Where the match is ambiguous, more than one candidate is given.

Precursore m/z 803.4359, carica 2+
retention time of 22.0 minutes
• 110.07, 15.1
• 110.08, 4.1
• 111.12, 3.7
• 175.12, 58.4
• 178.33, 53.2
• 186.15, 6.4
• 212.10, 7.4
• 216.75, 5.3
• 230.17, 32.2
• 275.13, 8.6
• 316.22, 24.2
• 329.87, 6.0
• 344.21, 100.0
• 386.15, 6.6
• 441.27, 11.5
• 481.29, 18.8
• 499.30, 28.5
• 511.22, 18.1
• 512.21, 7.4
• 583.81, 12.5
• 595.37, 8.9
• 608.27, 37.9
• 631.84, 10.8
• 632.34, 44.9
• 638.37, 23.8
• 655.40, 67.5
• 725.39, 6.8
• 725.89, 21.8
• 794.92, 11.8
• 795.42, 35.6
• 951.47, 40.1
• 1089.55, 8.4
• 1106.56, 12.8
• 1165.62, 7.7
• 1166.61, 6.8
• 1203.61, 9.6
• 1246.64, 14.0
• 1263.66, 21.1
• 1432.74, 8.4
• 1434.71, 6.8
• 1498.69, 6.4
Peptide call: [+229.1629]-NPPPNSDPNLRR
Est. probability: 0.90
Modifications: a TMT 6/10/11-plex tag on the N-terminus
Molecular formula: C65[13C]4H113N22[15N]O21
Calculated mass: 1604.8586 Da
Mass error: -0.8 ppm
Bonds covered: 4 of 11
Protein match: Far upstream element-binding protein 3 (FUBP3, Q96I24)
Location: 393-404
Organism: Homo sapiens
Precursor neutral mass: 1604.857 Da
Stretches of unproven order: P3-D7, P8-R11
What each peak is: 175.12 y1, 212.10 internal-PN, 230.17 tag ion, 316.22 a1, 344.21 b1, 441.27 b2, 481.29 internal-PNLR, 511.22 internal-PPNSD, 608.27 internal-PPPNSD, 631.84 y11(2+), 638.37 y5-NH3, 655.40 y5, 794.92 p-NH3(2+), 951.47 b7, 1165.62 y10

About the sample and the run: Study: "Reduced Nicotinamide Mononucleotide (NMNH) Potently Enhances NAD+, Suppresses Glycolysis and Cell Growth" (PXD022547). Sample: Homo sapiens. The sample: material: cultured cells. Digestion: trypsin. How were the spectra acquired? On Orbitrap Fusion Lumos, using HCD.